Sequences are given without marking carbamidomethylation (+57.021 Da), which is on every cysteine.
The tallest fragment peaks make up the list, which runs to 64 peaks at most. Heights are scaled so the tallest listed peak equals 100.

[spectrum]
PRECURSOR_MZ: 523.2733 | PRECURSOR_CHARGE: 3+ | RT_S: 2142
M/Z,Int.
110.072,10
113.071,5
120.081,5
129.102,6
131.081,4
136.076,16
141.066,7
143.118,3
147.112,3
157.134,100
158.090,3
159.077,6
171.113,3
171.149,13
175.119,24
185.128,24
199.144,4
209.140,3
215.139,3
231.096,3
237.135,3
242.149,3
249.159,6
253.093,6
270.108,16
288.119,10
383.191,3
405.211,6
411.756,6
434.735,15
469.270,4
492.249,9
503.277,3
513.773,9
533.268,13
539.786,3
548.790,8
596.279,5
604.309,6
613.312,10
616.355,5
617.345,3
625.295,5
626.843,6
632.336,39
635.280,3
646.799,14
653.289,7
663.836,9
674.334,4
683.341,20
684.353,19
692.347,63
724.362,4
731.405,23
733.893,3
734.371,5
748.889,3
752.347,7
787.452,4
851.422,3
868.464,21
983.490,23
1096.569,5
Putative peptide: ALGTEIDHVVQTER
Certainty: almost certain, 99%
Chemical formula: C66H110N20O24
Calculated mass: 1566.8002 Da
Precursor mass error: -1.3 ppm
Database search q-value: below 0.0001
From protein: VWFA domain-containing protein (FRAAL0748, Q0RSN9)
Measured neutral mass: 1566.798 Da
Stretches of unproven order: T12-E13
Fragment matches: 110.07: imm H | 131.08: int(GT-CO) | 141.07: int(GT-H2O) | 143.12: int(LG-CO) | 157.13: a2 | 158.09: y1-NH3 | 159.08: int(GT) | 171.11: int(LG) | 171.15: int(VV-CO) | 175.12: y1 | 185.13: b2 | 199.14: int(VV) | 209.14: int(HV-CO) | 231.10: int(TE) | 237.14: int(HV) | 242.15: b3 | 253.09: int(DH) | 270.11: int(GTE-H2O) | 288.12: int(GTE) | 405.21: y3 | 434.74: y7 2+ | 492.25: y8 2+ | 533.27: y4 | 539.79: y9-H2O 2+ | 548.79: y9 2+ | 604.31: y10-H2O 2+ | 613.31: y10 2+ | 632.34: y5 | 663.84: y11 2+ | 683.34: y12-H2O 2+ | 692.35: y12 2+ | 731.41: y6 | 748.89: y13 2+ | 868.46: y7 | 983.49: y8 | 1096.57: y9

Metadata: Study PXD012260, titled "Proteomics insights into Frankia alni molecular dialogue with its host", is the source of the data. Biological source: Frankia alni ACN14a. Experimental condition: strain: ACN14a. Protein digestion was performed with trypsin. For these measurements the instrument was Q Exactive.